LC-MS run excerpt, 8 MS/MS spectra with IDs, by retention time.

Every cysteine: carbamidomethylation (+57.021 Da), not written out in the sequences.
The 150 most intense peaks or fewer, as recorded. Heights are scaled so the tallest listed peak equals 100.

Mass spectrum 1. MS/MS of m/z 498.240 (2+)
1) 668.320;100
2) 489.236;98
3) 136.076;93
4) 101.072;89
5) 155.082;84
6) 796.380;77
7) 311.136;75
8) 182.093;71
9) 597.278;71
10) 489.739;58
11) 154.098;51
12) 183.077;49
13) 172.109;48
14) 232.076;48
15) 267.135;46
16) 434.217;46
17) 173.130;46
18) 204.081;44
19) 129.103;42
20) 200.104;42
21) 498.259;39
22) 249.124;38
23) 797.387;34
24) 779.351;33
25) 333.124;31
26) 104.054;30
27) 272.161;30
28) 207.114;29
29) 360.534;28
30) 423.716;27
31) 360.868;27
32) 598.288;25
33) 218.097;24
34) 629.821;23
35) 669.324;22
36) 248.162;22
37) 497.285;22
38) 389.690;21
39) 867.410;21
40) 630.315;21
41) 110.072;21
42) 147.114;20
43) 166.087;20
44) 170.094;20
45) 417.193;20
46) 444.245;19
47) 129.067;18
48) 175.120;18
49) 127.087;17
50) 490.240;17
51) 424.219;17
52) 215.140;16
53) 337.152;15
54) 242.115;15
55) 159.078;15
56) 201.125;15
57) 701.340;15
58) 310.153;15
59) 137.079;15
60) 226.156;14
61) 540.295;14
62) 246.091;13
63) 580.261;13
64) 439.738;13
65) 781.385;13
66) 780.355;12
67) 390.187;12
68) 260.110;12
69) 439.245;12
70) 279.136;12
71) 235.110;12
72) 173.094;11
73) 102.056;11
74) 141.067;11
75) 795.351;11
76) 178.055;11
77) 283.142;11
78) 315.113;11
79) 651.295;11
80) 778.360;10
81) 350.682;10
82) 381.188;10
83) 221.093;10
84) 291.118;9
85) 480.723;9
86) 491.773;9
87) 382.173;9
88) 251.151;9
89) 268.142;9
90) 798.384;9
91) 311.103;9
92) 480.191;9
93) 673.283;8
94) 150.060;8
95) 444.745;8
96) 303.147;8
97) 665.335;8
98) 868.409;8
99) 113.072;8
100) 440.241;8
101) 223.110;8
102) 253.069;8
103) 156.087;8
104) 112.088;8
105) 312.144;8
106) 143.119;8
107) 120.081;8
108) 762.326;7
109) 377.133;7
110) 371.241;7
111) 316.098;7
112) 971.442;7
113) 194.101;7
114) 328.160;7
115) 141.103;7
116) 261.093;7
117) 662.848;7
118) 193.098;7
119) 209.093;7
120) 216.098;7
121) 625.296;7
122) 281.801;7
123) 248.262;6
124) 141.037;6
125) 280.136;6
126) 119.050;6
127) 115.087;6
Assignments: [(668.32, "y5"), (489.24, "precursor-H2O 2+"), (136.08, "imm. Y"), (101.07, "a1"), (796.38, "y6"), (311.14, "b3-NH3"), (182.09, "b2-H2O"), (597.28, "y4"), (489.74, "precursor-H2O 2+ isotope"), (183.08, "b2-NH3"), (172.11, "a2"), (434.22, "y3"), (200.10, "b2"), (797.39, "y6 isotope"), (779.35, "y6-NH3"), (104.05, "imm. M"), (207.11, "int(AY-CO)"), (423.72, "b7 2+"), (669.32, "y5 isotope"), (867.41, "y7"), (417.19, "y3-NH3"), (490.24, "precursor-H2O 2+ 2nd isotope"), (424.22, "b7 2+ isotope"), (701.34, "b6-NH3"), (310.15, "b3-H2O"), (137.08, "imm. Y isotope"), (580.26, "y4-NH3"), (780.36, "y6-NH3 isotope"), (390.19, "y6-NH3 2+"), (235.11, "int(AY)"), (651.30, "y5-NH3"), (350.68, "b6-H2O 2+"), (381.19, "b4-H2O"), (382.17, "b4-NH3"), (798.38, "y6 2nd isotope"), (150.06, "y1"), (868.41, "y7 isotope"), (112.09, "imm. R-NH3"), (328.16, "b3"), (261.09, "y2-NH3")]
Call: QAQAYRQM
Assignment confidence: almost certain, 99%
Molecular formula: C41H66N14O13S | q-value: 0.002 | Termini: one end was not made by the enzyme

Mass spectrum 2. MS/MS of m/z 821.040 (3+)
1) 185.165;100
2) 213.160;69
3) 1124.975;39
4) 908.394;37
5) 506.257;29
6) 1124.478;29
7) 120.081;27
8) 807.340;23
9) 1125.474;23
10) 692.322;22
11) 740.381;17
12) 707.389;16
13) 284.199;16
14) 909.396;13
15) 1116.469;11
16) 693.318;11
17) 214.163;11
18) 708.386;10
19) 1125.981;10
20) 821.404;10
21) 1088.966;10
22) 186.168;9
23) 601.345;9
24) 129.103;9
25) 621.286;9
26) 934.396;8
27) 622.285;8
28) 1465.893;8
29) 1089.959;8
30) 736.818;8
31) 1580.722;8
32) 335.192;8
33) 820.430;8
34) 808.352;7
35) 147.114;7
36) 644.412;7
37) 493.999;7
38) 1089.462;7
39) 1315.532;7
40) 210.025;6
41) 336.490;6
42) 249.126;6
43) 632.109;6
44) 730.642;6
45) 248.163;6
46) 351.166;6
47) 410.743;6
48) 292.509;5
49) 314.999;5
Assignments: [(185.17, "a2"), (213.16, "b2"), (1124.98, "y22 2+ isotope"), (908.39, "y9"), (506.26, "y5"), (1124.48, "y22 2+"), (120.08, "imm. F"), (807.34, "y8"), (1125.47, "y22 2+ 2nd isotope"), (692.32, "y7"), (284.20, "b3"), (909.40, "y9 isotope"), (214.16, "b2 isotope"), (1125.98, "y22 2+ 3rd isotope"), (1088.97, "y21 2+"), (186.17, "a2 isotope"), (129.10, "y1-H2O"), (621.29, "y6"), (622.29, "y6 isotope"), (1089.96, "y21 2+ 2nd isotope"), (335.19, "y3"), (147.11, "y1"), (1089.46, "y21 2+ isotope"), (249.13, "int(FT)"), (248.16, "y2")]
Call: LVASSTTNKEDDSGFTDADGNSTK isolated at M+1
Assignment confidence: highly likely, 90%
Molecular formula: C99H158N28O45 | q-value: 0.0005 | Protein match: GYF domain-containing protein (AXG93_1962s1710, A0A176WEG7) | Taxon: Marchantia polymorpha

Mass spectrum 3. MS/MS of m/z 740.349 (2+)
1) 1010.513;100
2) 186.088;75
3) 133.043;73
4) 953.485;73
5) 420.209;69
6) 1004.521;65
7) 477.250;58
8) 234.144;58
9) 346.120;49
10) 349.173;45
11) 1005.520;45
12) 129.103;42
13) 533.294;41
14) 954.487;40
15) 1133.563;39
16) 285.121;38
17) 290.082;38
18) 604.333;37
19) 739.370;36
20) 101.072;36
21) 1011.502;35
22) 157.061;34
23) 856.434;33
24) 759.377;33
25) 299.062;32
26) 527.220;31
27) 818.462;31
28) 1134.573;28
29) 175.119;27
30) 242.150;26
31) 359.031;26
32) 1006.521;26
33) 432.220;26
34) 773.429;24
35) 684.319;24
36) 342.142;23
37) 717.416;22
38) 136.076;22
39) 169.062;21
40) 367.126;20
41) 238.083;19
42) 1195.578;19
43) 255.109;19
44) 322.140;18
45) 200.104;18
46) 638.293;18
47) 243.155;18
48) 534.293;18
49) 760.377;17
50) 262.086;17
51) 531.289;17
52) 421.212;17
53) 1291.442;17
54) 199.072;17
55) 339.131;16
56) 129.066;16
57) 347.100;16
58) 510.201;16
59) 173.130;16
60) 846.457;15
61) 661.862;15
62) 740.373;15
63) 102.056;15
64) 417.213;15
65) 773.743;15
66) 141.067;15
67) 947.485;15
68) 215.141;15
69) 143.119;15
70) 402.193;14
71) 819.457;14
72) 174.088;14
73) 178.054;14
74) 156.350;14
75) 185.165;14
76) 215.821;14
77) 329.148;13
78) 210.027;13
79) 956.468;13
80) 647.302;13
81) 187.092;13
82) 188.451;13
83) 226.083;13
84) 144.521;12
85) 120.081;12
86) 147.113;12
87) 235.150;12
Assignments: [(186.09, "b2"), (133.04, "imm. C(cam)"), (420.21, "y4"), (1004.52, "y10"), (234.14, "y2"), (346.12, "b3"), (349.17, "y3"), (1005.52, "y10 isotope"), (129.10, "y1-H2O"), (533.29, "y5"), (1133.56, "y11"), (604.33, "y6"), (818.46, "y8"), (1134.57, "y11 isotope"), (1006.52, "y10 2nd isotope"), (717.42, "y7"), (169.06, "b2-NH3"), (638.29, "y12-H2O 2+"), (534.29, "y5 isotope"), (421.21, "y4 isotope"), (347.10, "int(CEG)"), (102.06, "imm. E"), (402.19, "y4-H2O"), (647.30, "y12 2+"), (187.09, "b2 isotope"), (147.11, "y1"), (235.15, "y2 isotope")]
Call: ANCEGETLALADSK isolated at M+1
Assignment confidence: almost certain, 99%
Molecular formula: C59H99N17O25S | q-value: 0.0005 | Protein match: Nop domain-containing protein (AXG93_3105s1200, A0A176WKQ4) | Taxon: Marchantia polymorpha

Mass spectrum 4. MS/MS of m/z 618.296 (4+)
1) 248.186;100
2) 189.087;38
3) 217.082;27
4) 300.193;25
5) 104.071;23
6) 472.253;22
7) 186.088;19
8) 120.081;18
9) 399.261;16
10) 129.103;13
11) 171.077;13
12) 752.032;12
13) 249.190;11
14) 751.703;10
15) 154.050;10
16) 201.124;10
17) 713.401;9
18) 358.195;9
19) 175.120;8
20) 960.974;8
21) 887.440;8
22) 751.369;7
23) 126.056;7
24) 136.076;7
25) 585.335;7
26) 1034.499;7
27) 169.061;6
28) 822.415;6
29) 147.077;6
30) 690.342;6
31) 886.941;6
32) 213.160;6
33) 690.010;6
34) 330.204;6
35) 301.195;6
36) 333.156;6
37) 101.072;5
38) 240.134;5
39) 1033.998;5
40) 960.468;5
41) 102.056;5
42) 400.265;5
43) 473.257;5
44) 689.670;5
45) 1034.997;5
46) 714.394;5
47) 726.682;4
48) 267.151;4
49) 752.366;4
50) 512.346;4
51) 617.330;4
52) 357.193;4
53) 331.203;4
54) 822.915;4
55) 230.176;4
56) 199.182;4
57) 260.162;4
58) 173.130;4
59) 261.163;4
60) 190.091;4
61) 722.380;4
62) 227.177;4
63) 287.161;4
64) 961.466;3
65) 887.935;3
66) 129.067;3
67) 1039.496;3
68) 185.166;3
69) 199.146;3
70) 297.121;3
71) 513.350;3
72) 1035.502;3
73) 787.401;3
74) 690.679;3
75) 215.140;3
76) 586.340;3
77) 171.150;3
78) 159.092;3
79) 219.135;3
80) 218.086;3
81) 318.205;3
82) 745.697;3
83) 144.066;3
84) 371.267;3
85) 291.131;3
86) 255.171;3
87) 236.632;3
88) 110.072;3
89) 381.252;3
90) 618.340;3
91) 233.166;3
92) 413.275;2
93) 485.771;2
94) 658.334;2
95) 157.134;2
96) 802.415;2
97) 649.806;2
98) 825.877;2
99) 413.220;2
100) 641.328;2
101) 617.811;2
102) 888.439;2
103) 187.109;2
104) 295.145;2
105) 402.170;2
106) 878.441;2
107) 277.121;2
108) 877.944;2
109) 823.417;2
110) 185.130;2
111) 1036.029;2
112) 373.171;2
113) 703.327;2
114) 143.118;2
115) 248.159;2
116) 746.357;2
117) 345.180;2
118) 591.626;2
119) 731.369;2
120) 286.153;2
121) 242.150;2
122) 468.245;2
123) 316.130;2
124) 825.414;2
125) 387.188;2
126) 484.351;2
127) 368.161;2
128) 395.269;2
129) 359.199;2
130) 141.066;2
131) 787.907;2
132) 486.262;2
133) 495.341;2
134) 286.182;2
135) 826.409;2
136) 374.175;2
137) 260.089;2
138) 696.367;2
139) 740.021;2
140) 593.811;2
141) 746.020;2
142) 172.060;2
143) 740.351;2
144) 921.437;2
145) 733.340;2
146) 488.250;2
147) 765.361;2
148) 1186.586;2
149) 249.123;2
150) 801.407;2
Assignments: [(189.09, "a2"), (217.08, "b2"), (472.25, "y4"), (120.08, "imm. F"), (752.03, "y19 3+ 2nd isotope"), (751.70, "y19 3+ isotope"), (713.40, "y6"), (175.12, "y1"), (960.97, "y16 2+ isotope"), (887.44, "y15 2+ isotope"), (751.37, "y19 3+"), (585.34, "y5"), (1034.50, "y17 2+ isotope"), (822.42, "y14 2+"), (690.34, "y17 3+ 2nd isotope"), (886.94, "y15 2+"), (690.01, "y17 3+ isotope"), (333.16, "int(GQF)"), (101.07, "imm. Q"), (1034.00, "y17 2+"), (960.47, "y16 2+"), (102.06, "imm. E"), (473.26, "y4 isotope"), (689.67, "y17 3+"), (1035.00, "y17 2+ 2nd isotope"), (752.37, "y19 3+ 3rd isotope"), (357.19, "y3-H2O"), (822.92, "y14 2+ isotope"), (190.09, "a2 isotope"), (722.38, "y12 2+"), (887.94, "y15 2+ 2nd isotope"), (1035.50, "y17 2+ 3rd isotope"), (690.68, "y17 3+ 3rd isotope"), (586.34, "y5 isotope"), (218.09, "b2 isotope"), (236.63, "y4 2+"), (485.77, "y8 2+"), (658.33, "y11 2+"), (649.81, "y11-NH3 2+"), (888.44, "y15 2+ 3rd isotope"), (402.17, "b4"), (878.44, "y15-H2O 2+ isotope"), (877.94, "y15-H2O 2+"), (823.42, "y14 2+ 2nd isotope"), (345.18, "int(KES)"), (591.63, "y15 3+"), (286.15, "y2-H2O"), (387.19, "int(EKE)"), (696.37, "y6-NH3"), (593.81, "y10 2+"), (765.36, "b20 3+")]
Call: SEGQFFEAEKESEEKQLPAER isolated at M+2
Assignment confidence: almost certain, 99%
Molecular formula: C106H162N28O40 | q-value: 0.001 | Protein match: Large ribosomal subunit protein uL6 N-terminal domain-containing protein (AXG93_4421s1160, A0A176WI35) | Taxon: Marchantia polymorpha

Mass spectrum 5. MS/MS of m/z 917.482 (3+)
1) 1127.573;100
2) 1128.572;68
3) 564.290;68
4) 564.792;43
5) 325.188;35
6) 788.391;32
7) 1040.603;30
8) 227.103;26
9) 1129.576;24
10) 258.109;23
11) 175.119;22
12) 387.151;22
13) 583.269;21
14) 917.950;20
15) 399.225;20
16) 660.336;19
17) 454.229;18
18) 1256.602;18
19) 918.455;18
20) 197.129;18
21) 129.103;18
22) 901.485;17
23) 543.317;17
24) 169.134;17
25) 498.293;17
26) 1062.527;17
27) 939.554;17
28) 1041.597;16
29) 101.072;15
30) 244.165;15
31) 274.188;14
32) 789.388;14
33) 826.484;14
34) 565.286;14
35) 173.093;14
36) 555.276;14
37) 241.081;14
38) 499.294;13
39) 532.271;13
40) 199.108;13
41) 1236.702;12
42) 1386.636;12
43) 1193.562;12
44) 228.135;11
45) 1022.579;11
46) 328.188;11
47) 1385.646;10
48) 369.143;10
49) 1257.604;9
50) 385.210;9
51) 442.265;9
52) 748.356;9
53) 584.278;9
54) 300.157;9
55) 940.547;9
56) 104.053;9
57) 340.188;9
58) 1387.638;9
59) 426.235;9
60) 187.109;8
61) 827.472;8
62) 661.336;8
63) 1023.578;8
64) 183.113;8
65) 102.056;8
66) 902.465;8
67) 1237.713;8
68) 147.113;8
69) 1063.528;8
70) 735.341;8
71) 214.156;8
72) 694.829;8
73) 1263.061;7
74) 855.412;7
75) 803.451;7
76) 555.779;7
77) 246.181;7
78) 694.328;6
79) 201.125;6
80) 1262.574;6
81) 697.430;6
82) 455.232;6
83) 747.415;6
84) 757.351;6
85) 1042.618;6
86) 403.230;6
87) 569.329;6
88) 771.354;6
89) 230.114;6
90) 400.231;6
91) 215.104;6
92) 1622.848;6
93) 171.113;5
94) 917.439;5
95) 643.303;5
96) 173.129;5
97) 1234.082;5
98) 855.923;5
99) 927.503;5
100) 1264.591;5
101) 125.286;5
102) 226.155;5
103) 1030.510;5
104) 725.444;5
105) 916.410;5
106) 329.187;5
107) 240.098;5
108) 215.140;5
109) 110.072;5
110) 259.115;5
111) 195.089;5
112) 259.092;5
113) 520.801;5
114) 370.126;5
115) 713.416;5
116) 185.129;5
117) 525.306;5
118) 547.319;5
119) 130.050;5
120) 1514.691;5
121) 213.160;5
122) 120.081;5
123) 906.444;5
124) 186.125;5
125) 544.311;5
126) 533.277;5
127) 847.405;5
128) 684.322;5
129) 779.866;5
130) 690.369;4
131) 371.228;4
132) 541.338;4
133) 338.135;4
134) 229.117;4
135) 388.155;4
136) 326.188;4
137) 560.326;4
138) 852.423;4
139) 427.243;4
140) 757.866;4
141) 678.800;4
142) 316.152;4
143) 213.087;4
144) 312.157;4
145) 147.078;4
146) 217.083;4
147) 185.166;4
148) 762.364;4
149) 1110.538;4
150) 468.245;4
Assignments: [(1127.57, "y9"), (1128.57, "y9 isotope"), (564.29, "y9 2+"), (564.79, "y9 2+ isotope"), (325.19, "int(PVQ)"), (788.39, "y6"), (1040.60, "b10"), (227.10, "int(EP)"), (1129.58, "y9 2nd isotope"), (258.11, "int(QE)"), (175.12, "y1"), (387.15, "int(QEE)"), (583.27, "int(PVQEE)"), (399.23, "b4"), (660.34, "y5"), (454.23, "int(PVQE)"), (1256.60, "y10"), (197.13, "int(PV)"), (901.49, "y7"), (169.13, "int(PV-CO)"), (498.29, "b5"), (1062.53, "y18 2+"), (939.55, "b9"), (1041.60, "b10 isotope"), (101.07, "imm. Q"), (274.19, "y2"), (789.39, "y6 isotope"), (826.48, "b8"), (555.28, "y9-H2O 2+"), (241.08, "int(EE-H2O)"), (532.27, "y4"), (199.11, "int(TP)"), (1236.70, "b12"), (228.14, "int(VQ)"), (1022.58, "b10-H2O"), (328.19, "b3"), (1385.65, "y11"), (369.14, "int(QEE-H2O)"), (1257.60, "y10 isotope"), (442.27, "int(KAEI)"), (748.36, "y12-H2O 2+"), (584.28, "int(PVQEE) isotope"), (300.16, "int(DIA)"), (340.19, "int(PEI)"), (426.24, "int(TPVQ)"), (187.11, "a2"), (661.34, "y5 isotope"), (1023.58, "b10-H2O isotope"), (102.06, "imm. E"), (1237.71, "b12 isotope"), (855.41, "y14 2+"), (555.78, "y9-H2O 2+ isotope"), (201.13, "int(DI-CO)"), (697.43, "b7"), (455.23, "int(PVQE) isotope"), (747.42, "b14 2+"), (757.35, "y12 2+"), (403.23, "y3"), (569.33, "b11 2+"), (771.35, "y6-NH3"), (230.11, "int(QE-CO)"), (400.23, "b4 isotope"), (215.10, "b2"), (1622.85, "b15"), (171.11, "int(AV)"), (643.30, "y5-NH3"), (1030.51, "y8"), (240.10, "int(QE-H2O)"), (215.14, "int(IT)"), (259.12, "int(QE) isotope"), (259.09, "int(EE)"), (520.80, "b10 2+"), (185.13, "int(IA)"), (533.28, "y4 isotope"), (684.32, "y11-H2O 2+"), (371.23, "a4"), (229.12, "int(DI)"), (388.16, "int(QEE) isotope"), (326.19, "int(PVQ) isotope"), (560.33, "b11-H2O 2+"), (1110.54, "y9-NH3"), (468.25, "int(PEIQ)")]
Call: VDIAVKAEITPVQEEPEIQQEEVR isolated at M+1
Assignment confidence: almost certain, 99%
Molecular formula: C119H197N31O43 | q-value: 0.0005

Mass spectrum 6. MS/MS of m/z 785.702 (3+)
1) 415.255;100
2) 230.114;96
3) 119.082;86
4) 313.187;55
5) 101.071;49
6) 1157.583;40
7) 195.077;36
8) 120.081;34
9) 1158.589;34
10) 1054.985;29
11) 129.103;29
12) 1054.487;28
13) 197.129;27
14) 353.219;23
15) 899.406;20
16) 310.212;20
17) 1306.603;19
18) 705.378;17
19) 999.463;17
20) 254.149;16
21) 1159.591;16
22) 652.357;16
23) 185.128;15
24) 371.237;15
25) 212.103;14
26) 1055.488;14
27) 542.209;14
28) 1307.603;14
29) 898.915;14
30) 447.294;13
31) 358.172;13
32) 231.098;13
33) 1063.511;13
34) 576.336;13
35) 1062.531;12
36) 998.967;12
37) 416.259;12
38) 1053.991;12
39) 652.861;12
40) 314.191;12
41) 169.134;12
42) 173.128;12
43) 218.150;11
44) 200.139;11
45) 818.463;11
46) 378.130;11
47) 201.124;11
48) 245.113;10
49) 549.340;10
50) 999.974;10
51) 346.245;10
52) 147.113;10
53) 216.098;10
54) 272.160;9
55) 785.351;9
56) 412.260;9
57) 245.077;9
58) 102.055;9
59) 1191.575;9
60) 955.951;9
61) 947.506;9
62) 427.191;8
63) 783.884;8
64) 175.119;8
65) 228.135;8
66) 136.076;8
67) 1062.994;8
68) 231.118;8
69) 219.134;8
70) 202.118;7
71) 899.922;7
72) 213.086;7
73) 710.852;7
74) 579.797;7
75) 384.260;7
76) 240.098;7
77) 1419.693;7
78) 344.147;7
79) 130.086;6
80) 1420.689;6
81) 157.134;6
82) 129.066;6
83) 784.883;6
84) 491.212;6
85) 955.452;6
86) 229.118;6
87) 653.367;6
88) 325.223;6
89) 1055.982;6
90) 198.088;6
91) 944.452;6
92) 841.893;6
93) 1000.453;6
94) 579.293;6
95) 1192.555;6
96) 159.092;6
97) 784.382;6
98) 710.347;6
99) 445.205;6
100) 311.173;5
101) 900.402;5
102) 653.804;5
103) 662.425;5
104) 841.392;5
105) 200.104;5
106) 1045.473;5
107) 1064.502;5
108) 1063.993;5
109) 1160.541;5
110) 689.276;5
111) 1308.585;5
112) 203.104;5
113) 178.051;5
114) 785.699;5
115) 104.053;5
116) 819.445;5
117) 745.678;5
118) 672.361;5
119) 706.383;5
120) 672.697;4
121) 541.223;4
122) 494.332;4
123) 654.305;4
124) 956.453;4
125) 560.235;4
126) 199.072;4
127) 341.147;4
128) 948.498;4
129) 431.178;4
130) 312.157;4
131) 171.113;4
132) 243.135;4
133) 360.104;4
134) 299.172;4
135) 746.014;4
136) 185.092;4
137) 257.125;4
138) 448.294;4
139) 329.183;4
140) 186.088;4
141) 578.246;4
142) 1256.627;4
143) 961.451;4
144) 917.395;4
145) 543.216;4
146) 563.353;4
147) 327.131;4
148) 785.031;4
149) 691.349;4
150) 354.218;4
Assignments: [(230.11, "b2"), (101.07, "imm. Q"), (120.08, "imm. F"), (1054.99, "y18-NH3 2+ isotope"), (129.10, "y1-H2O"), (1054.49, "y18-NH3 2+"), (1306.60, "y11"), (705.38, "y6"), (999.46, "y17 2+ isotope"), (212.10, "b2-H2O"), (1055.49, "y18-NH3 2+ 2nd isotope"), (1307.60, "y11 isotope"), (898.92, "y15 2+"), (447.29, "y4"), (358.17, "b3"), (576.34, "y5"), (1062.53, "y9"), (998.97, "y17 2+"), (1053.99, "y18-H2O 2+"), (218.15, "y2"), (200.14, "y2-H2O"), (818.46, "y7"), (378.13, "int(DDF)"), (201.12, "y2-NH3"), (346.25, "y3"), (147.11, "y1"), (102.06, "imm. E"), (1191.58, "y10"), (955.95, "y16 2+ isotope"), (947.51, "y8"), (427.19, "b4-H2O"), (783.88, "y13 2+"), (1062.99, "y18 2+"), (231.12, "b2 isotope"), (202.12, "a2"), (213.09, "b2-NH3"), (710.85, "y12 2+ isotope"), (1419.69, "y12"), (344.15, "int(IDD)"), (130.09, "y1-NH3"), (1420.69, "y12 isotope"), (784.88, "y13 2+ 2nd isotope"), (491.21, "int(IDDF)"), (955.45, "y16 2+"), (1055.98, "y18-NH3 2+ 3rd isotope"), (841.89, "y14 2+ isotope"), (784.38, "y13 2+ isotope"), (710.35, "y12 2+"), (445.21, "b4"), (311.17, "int(QSI-H2O)"), (653.80, "y11 2+"), (841.39, "y14 2+"), (706.38, "y6 isotope"), (654.31, "y11 2+ isotope"), (956.45, "y16 2+ 2nd isotope"), (341.15, "b3-NH3"), (431.18, "int(SIDD)"), (360.10, "int(DED)"), (448.29, "y4 isotope"), (329.18, "int(QSI)"), (917.40, "b8-H2O")]
Call: TQQSIDDFLDEDELEETKAK isolated at M+1
Assignment confidence: almost certain, 99%
Molecular formula: C99H156N24O42 | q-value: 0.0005

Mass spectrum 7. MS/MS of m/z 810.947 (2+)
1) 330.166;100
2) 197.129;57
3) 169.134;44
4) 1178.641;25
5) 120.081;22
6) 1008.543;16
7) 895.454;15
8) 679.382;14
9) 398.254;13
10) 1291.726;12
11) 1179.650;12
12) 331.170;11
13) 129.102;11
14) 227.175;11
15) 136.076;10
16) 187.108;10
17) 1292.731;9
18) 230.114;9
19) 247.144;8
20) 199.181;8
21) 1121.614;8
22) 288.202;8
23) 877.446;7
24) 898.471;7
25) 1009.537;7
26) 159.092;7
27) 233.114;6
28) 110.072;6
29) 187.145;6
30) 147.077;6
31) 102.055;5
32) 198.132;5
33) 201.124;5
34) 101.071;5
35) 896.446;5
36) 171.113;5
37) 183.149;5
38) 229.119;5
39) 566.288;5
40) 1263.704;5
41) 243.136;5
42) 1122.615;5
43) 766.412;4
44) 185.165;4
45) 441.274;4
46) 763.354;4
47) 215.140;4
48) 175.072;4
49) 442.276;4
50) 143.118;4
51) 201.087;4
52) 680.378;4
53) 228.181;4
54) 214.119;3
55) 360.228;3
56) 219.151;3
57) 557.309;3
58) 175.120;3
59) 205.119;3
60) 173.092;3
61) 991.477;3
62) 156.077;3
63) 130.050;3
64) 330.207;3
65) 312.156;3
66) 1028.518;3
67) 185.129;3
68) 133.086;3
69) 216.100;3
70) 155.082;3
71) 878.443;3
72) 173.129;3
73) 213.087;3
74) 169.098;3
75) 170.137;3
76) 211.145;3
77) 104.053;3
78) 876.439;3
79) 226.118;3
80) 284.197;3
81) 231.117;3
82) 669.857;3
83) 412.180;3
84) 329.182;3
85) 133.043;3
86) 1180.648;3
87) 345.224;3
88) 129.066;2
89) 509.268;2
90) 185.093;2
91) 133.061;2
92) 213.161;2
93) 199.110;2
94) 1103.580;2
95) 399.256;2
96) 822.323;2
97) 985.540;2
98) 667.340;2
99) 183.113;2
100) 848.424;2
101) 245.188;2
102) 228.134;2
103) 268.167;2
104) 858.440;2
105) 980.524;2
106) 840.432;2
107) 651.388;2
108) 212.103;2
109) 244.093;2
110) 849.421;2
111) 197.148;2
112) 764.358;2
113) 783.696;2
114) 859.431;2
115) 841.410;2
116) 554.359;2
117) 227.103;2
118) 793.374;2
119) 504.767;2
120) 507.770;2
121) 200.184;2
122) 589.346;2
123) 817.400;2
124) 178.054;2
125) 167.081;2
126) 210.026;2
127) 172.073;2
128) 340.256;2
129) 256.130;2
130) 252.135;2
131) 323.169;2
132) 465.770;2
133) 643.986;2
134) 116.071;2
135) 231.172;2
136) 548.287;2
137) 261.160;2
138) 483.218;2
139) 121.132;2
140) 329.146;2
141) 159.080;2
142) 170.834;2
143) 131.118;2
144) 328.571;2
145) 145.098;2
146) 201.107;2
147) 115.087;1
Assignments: [(330.17, "y3"), (1178.64, "b11"), (1008.54, "b9"), (895.45, "b8"), (679.38, "b6"), (1291.73, "b12"), (1179.65, "b11 isotope"), (331.17, "y3 isotope"), (1292.73, "b12 isotope"), (1121.61, "b10"), (877.45, "b8-H2O"), (233.11, "y2"), (110.07, "imm. H"), (102.06, "imm. E"), (201.12, "a2"), (229.12, "b2"), (566.29, "b5"), (1122.62, "b10 isotope"), (766.41, "b7"), (312.16, "y3-H2O"), (878.44, "b8-H2O isotope"), (284.20, "int(LIG)"), (1180.65, "b11 2nd isotope"), (268.17, "int(GLP)"), (651.39, "a6"), (504.77, "b9 2+"), (548.29, "b5-H2O")]
Call: VEISHISELIGLPVD
Assignment confidence: almost certain, 99%
Molecular formula: C73H121N17O24 | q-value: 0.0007 | Termini: one end was not made by the enzyme

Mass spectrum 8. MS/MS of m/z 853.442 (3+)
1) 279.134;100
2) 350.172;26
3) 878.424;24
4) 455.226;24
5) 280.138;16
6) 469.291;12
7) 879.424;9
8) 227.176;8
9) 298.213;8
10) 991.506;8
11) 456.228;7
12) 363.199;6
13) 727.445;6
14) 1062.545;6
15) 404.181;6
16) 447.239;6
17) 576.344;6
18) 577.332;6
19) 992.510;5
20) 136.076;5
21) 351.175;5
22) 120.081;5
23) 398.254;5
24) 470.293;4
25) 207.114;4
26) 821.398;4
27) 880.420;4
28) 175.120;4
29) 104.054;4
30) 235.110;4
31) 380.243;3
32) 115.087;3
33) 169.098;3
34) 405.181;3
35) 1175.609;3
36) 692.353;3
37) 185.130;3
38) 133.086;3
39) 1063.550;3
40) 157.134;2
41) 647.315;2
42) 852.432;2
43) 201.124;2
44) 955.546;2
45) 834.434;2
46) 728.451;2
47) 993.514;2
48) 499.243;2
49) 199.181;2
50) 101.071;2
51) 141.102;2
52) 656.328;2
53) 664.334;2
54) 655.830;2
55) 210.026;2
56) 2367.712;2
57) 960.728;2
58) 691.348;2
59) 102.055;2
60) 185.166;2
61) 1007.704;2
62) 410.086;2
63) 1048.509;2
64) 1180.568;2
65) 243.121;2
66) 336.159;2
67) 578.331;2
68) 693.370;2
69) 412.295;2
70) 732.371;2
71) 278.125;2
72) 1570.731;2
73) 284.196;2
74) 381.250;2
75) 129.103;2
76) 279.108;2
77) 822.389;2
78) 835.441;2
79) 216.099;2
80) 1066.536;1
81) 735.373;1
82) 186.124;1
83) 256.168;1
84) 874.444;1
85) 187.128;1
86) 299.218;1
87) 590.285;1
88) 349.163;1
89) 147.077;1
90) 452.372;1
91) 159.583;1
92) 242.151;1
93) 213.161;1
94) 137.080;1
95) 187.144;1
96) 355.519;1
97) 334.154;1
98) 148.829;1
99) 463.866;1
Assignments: [(878.42, "y8"), (879.42, "y8 isotope"), (298.21, "int(LAL)"), (991.51, "y9"), (363.20, "y3"), (1062.55, "y10"), (577.33, "y5"), (992.51, "y9 isotope"), (136.08, "imm. Y"), (207.11, "a2"), (821.40, "y7"), (880.42, "y8 2nd isotope"), (175.12, "y1"), (104.05, "imm. M"), (235.11, "b2"), (1175.61, "y11"), (692.35, "y6"), (1063.55, "y10 isotope"), (647.32, "b6-NH3"), (834.43, "b8"), (993.51, "y9 2nd isotope"), (101.07, "imm. Q"), (664.33, "b6"), (102.06, "imm. E"), (1048.51, "b10-H2O"), (336.16, "b3"), (578.33, "y5 isotope"), (284.20, "int(IAV)"), (835.44, "b8 isotope"), (1066.54, "b10"), (735.37, "b7"), (256.17, "int(ALA)"), (299.22, "int(LAL) isotope"), (242.15, "int(ALG)"), (137.08, "imm. Y isotope")]
Call: AYTSQIAVMTMLALALGEDTISTR isolated at M+2
Assignment confidence: almost certain, 99%
Molecular formula: C110H186N28O37S2 | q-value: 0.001 | Protein match: glutamine--fructose-6-phosphate transaminase (isomerizing) (AXG93_1587s1310, A0A176WP27) | Taxon: Marchantia polymorpha

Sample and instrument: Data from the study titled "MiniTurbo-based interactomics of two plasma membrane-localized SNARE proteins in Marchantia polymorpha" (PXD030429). Organism(s): Marchantia polymorpha. The study sets up miniTurbo-based proximity biotin labelling in the liverwort Marchantia polymorpha, using the plasma membrane SNARE proteins MpSYP12A and MpSYP13B as baits. Streptavidin pulldowns are compared with a Myc co-immunoprecipitation approach to identify candidate interactors of each SNARE. Enzymatic digestion was performed using trypsin. MS2 spectra: HCD, acquired on Q Exactive.